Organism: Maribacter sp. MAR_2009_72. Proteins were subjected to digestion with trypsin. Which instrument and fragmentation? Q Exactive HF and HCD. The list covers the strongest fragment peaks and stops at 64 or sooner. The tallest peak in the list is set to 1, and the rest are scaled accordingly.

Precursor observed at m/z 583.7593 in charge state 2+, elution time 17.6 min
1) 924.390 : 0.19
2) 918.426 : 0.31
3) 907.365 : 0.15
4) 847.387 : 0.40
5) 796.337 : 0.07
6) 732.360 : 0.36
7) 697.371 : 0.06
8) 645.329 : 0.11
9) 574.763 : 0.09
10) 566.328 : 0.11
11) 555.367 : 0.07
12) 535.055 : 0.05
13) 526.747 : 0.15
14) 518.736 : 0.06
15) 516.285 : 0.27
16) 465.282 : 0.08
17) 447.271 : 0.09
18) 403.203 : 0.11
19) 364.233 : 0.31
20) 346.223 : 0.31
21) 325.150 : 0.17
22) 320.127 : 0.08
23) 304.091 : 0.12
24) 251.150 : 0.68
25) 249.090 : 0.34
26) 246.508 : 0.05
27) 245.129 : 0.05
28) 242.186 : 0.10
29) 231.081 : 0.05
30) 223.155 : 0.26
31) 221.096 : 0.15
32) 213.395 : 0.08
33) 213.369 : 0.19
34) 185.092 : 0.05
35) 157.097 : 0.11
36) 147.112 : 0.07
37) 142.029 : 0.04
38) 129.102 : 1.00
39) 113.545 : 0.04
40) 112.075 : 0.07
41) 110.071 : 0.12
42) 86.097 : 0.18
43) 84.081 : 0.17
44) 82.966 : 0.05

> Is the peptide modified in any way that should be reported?
Yes, it carries oxidation on M1.

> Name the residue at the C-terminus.
R = arginine.

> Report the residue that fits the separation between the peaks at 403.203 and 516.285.
Difference 113.082, in line with leucine or isoleucine (L/I) (residue mass 113.084).

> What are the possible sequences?
1. M[+15.9949]TADSELNNR 0.99

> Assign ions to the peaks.
86.10 L/I immonium; 185.09 b2-CH4SO; 221.10 a2; 231.08 b2-H2O; 249.09 b2; 320.13 b3; 403.20 y3; 516.29 y4; 645.33 y5; 732.36 y6; 847.39 y7; 918.43 y8

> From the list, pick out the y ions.
y3, y4, y5, y6, y7 and y8.

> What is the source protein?
Large ribosomal subunit protein uL23 (rplW, A0A1H4N8X3, Maribacter dokdonensis), residues 13 to 22; number of other genes with the same peptide: 1.

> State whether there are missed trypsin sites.
Zero.

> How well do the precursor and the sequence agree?
The calculated m/z is 583.7590, so the error is +0.6 ppm.